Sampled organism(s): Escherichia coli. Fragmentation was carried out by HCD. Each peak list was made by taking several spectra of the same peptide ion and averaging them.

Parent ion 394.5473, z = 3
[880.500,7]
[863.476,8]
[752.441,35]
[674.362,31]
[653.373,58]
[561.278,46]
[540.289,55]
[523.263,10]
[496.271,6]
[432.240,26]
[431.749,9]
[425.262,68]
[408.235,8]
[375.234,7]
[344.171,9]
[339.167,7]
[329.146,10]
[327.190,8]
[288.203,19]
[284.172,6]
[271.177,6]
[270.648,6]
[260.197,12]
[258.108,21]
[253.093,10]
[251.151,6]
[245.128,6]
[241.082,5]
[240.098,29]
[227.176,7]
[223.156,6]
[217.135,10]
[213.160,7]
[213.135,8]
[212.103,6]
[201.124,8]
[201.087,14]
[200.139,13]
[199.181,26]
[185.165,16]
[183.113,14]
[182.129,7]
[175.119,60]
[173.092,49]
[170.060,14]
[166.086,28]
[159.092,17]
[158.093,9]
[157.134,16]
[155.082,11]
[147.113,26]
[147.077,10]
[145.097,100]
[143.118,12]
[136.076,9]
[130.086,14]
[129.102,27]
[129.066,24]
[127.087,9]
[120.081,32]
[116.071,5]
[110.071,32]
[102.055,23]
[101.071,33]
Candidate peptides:
1. TAEQVIDHLR (firm)
Chemical formula: C50H84N16O17 | Calculated mass: 1180.6200 Da | Share of listed intensity explained: 62% | Bond coverage: 8 of 9 | Taxon: Escherichia coli | Stretches of unproven order: T1-A2
Labelled peaks: 145.097 a2 | 425.262 y3 | 175.119 y1 | 653.373 y5 | 540.289 y4 | 173.092 b2 | 752.441 y6 | 101.071 Q immonium | 110.071 H immonium | 240.098 internal EQ-H2O | 432.240 y7-NH3++ | 102.055 E immonium | 258.108 internal EQ | 288.203 y2 | 185.165 internal VI-CO | 201.087 internal AE | 155.082 b2-H2O | 329.146 internal AEQ | 253.093 internal DH | 523.263 y4-NH3 | 431.749 y7-H2O++ | 158.093 y1-NH3 | 327.190 y5++ | 863.476 y7-NH3 | 408.235 y3-NH3 | 213.135 y3++ | 213.160 internal VI | 880.500 y7 | 270.648 y4++ | 223.156 internal HL-CO | 251.151 internal HL | 496.271 y8-H2O++ | 271.177 y2-NH3